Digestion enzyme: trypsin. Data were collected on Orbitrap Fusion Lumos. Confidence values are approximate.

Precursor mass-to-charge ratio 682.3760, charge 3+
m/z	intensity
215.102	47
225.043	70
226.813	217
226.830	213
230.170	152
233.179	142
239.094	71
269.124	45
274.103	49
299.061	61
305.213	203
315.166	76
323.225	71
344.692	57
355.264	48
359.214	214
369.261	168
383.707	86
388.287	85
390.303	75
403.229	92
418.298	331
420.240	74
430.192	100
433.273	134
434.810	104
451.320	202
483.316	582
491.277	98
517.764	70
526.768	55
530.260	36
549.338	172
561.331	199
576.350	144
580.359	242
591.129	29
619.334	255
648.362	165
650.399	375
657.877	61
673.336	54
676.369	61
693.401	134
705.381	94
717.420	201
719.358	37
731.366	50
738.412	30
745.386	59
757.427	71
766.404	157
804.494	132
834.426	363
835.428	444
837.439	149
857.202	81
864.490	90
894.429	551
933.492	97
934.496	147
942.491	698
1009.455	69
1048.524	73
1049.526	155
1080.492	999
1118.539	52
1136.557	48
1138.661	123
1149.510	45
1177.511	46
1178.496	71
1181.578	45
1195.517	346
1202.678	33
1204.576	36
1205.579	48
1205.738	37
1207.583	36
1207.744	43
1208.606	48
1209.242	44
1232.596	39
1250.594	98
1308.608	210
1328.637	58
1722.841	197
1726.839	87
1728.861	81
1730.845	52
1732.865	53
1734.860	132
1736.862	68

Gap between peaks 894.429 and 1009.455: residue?
Observed 115.026, residue mass 115.027, matched to aspartate (D).

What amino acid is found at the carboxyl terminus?
R = arginine.

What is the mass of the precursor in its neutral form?
It comes to 2044.106 Da, via (m/z − 1.00728) × 3.

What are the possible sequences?
(+304.21)-K(+304.21)LN(+0.98)ADYAQEVER - very high

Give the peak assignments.
305.21 -> whole tag, 369.26 -> b1 2+, 403.23 -> y3, 483.32 -> b3 2+, 576.35 -> b5 2+, 657.88 -> b6 2+, 676.37 -> parent-H2O 3+, 693.40 -> b7 2+, 731.37 -> y6, 757.43 -> b8 2+, 894.43 -> y7, 1009.46 -> y8, 1080.49 -> y9, 1177.51 -> y10-H2O, 1178.50 -> y10-NH3, 1195.52 -> y10, 1308.61 -> y11

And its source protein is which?
Chemotaxis protein (Bd0663, Q6MQ24), residues 123 to 134.

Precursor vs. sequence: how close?
The computed m/z is 682.3768; the error is therefore -1.2 ppm.